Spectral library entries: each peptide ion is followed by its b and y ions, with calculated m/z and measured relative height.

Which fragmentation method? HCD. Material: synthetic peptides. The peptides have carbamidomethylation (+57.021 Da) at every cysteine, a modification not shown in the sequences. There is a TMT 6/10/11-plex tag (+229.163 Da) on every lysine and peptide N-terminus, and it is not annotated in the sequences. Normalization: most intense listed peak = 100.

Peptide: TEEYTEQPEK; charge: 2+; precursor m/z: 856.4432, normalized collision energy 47
{331.22, 54} = b(1)+
{376.28, 72} = y(1)+
{460.26, 77} = b(2)+
{505.32, 14} = y(2)+
{589.30, 100} = b(3)+
{602.37, 69} = y(3)+
{730.43, 3} = y(4)+
{752.37, 41} = b(4)+
{853.41, 19} = b(5)+
{960.52, 4} = y(6)+
{982.46, 15} = b(6)+
{1110.52, 5} = b(7)+

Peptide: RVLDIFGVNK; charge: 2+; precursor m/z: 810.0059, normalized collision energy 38
{376.28, 80} = y(1)+
{386.27, 29} = b(1)+
{485.34, 5} = b(2)+
{487.31, 4} = b(6)++
{490.32, 26} = y(2)+
{589.39, 5} = y(3)+
{598.42, 5} = b(3)+
{646.41, 16} = y(4)+
{713.45, 100} = b(4)+
{793.48, 21} = y(5)+
{826.53, 4} = b(5)+
{906.56, 58} = y(6)+
{973.60, 8} = b(6)+
{1021.59, 9} = y(7)+
{1030.62, 7} = b(7)+
{1129.69, 7} = b(8)+
{1134.67, 9} = y(8)+
{1233.74, 10} = y(9)+
{1243.74, 9} = b(9)+

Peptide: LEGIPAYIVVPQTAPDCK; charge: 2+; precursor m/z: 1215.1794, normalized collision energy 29
{343.25, 5} = b(1)+
{376.28, 3} = y(1)+
{472.30, 7} = b(2)+
{529.32, 14} = b(3)+
{536.31, 18} = y(2)+
{642.40, 68} = b(4)+
{739.46, 2} = b(5)+
{748.39, 28} = y(4)+
{810.49, 8} = b(6)+
{819.42, 8} = y(5)+
{894.48, 2} = y(14)++
{920.47, 6} = y(6)+
{973.56, 13} = b(7)+
{1048.53, 2} = y(7)+
{1086.64, 17} = b(8)+
{1145.58, 100} = y(8)+
{1185.71, 25} = b(9)+
{1244.65, 16} = y(9)+
{1284.78, 56} = b(10)+
{1343.72, 12} = y(10)+
{1456.80, 6} = y(11)+
{1509.89, 2} = b(12)+
{1610.94, 2} = b(13)+
{1619.87, 3} = y(12)+
{1681.97, 4} = b(14)+
{1787.96, 26} = y(14)+
{1894.05, 2} = b(16)+
{1958.06, 2} = y(16)+

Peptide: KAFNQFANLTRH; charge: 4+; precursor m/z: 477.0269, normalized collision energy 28
{156.08, 8} = y(1)+
{263.66, 2} = y(4)++
{312.18, 2} = y(2)+
{320.68, 4} = y(5)++
{329.74, 8} = b(2)++
{356.20, 3} = y(6)++
{403.27, 13} = b(3)++
{413.23, 15} = y(3)+
{429.73, 1} = y(7)++
{460.29, 35} = b(4)++
{524.32, 100} = b(5)++
{526.31, 11} = y(4)+
{584.01, 5} = b(11)+++
{597.86, 25} = b(6)++
{633.37, 13} = b(7)++
{640.35, 29} = y(5)+
{690.40, 9} = b(8)++
{711.39, 19} = y(6)+
{858.46, 2} = y(7)+

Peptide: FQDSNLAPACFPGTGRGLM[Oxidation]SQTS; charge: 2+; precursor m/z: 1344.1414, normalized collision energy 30
{377.24, 14} = b(1)+
{505.30, 10} = b(2)+
{620.32, 66} = b(3)+
{707.36, 7} = b(4)+
{821.40, 21} = b(5)+
{934.48, 38} = b(6)+
{952.45, 3} = y(9)+
{974.98, 3} = b(16)++
{1005.52, 100} = b(7)+
{1060.03, 7} = b(18)++
{1173.61, 7} = b(9)+
{1177.07, 3} = b(20)++
{1207.57, 14} = y(12)+
{1241.10, 3} = b(21)++
{1291.62, 10} = b(22)++
{1333.64, 10} = b(10)+
{1354.64, 7} = y(13)+
{1480.71, 14} = b(11)+
{1682.76, 14} = y(16)+

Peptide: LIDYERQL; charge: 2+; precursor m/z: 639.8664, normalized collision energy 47
{132.10, 9} = y(1)+
{260.16, 4} = y(2)+
{343.25, 63} = b(1)+
{416.26, 18} = y(3)+
{456.34, 21} = b(2)+
{510.29, 2} = b(6)++
{545.30, 3} = y(4)+
{571.37, 100} = b(3)+
{708.37, 19} = y(5)+
{734.43, 11} = b(4)+
{823.39, 6} = y(6)+
{863.47, 8} = b(5)+
{936.48, 4} = y(7)+

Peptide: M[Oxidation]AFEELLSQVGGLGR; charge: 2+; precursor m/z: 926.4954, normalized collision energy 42
{175.12, 100} = y(1)+
{232.14, 24} = y(2)+
{345.22, 14} = y(3)+
{377.21, 45} = b(1)+
{402.25, 29} = y(4)+
{448.24, 16} = b(2)+
{459.27, 55} = y(5)+
{558.34, 33} = y(6)+
{595.31, 10} = b(3)+
{686.39, 29} = y(7)+
{724.35, 10} = b(4)+
{773.43, 61} = y(8)+
{853.40, 35} = b(5)+
{886.51, 41} = y(9)+
{966.48, 14} = b(6)+
{999.59, 61} = y(10)+
{1128.64, 53} = y(11)+
{1257.68, 22} = y(12)+
{1404.75, 27} = y(13)+
{1475.79, 43} = y(14)+

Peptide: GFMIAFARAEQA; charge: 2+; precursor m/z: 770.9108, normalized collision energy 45
{218.11, 6} = y(2)+
{287.19, 57} = b(1)+
{434.26, 74} = b(2)+
{562.32, 3} = b(8)++
{565.30, 100} = b(3)+
{574.29, 7} = y(5)+
{645.33, 5} = y(6)+
{662.36, 2} = b(10)++
{678.38, 63} = b(4)+
{749.42, 63} = b(5)+
{792.40, 6} = y(7)+
{863.44, 7} = y(8)+
{896.49, 10} = b(6)+
{967.53, 5} = b(7)+
{976.52, 5} = y(9)+
{1107.56, 5} = y(10)+

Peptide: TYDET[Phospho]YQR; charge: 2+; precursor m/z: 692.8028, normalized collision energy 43
{175.12, 100} = y(1)+
{303.18, 11} = y(2)+
{331.22, 30} = b(1)+
{494.28, 17} = b(2)+
{609.31, 84} = b(3)+
{738.35, 22} = b(4)+

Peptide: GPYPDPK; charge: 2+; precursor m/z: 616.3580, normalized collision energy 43
{287.19, 16} = b(1)+
{376.28, 9} = y(1)+
{384.24, 3} = b(2)+
{473.33, 100} = y(2)+
{547.31, 12} = b(3)+
{685.41, 5} = y(4)+
{759.39, 24} = b(5)+